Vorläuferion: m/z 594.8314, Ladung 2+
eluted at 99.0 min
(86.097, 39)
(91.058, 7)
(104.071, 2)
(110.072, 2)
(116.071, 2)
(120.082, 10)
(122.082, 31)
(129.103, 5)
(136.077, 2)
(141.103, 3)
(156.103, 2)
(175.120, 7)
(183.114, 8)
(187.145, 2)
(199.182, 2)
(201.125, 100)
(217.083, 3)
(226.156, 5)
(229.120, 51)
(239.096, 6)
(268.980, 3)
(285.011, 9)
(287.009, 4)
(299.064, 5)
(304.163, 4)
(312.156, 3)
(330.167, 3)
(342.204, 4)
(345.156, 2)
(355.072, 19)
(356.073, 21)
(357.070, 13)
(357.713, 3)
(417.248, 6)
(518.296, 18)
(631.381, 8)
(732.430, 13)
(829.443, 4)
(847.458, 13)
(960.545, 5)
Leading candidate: DLLDTLTIER
Probability correct: 0.99
Other contenders: none close
Modifications: none
Intensity explained: 63%
Backbone bonds with an ion: 8 of 9
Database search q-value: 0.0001
Source protein: Lysosomal acid phosphatase, putative (8028036, B7PCV9)
Position in protein: 198-207
Order not fixed by the main ion series: D1-L2
Identified fragments: Imm-L/I (86.097); y1 (175.120); a2 (201.125); internal DT (217.083); b2 (229.120); y2 (304.163); internal LDT-H2O (312.156); internal LDT (330.167); b3 (342.204); y6-H2O²⁺ (357.713); y3 (417.248); y4 (518.296); y5 (631.381); y6 (732.430); y7-H2O (829.443); y7 (847.458); y8 (960.545)

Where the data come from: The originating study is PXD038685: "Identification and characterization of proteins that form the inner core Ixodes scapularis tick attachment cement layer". Species in the dataset: Ixodes scapularis and Oryctolagus cuniculus. The study identifies proteins forming the inner core layer of Ixodes scapularis attachment cement, aiming to find targets whose disruption would prevent tick feeding. Cement was isolated by laser-capture microdissection from cryosections of rabbit skin biopsies at sites where adult female ticks had been attached for 6 h or 24 h, and proteins were identified by LC-MS/MS, with unfed tick mouthparts used for comparison. Laser-captured cement from skin cryosections extracted in urea buffer, reduced (TCEP), alkylated (iodoacetamide), trypsin-digested in solution; nanoflow reversed-phase C18 LC-MS/MS on Easy NanoLC II with Q Exactive, searched against tick and rabbit proteins. Sample conditions: extract: urea protein extract, trypsin digest. The proteins underwent trypsin digestion. These spectra were measured on Q Exactive HF.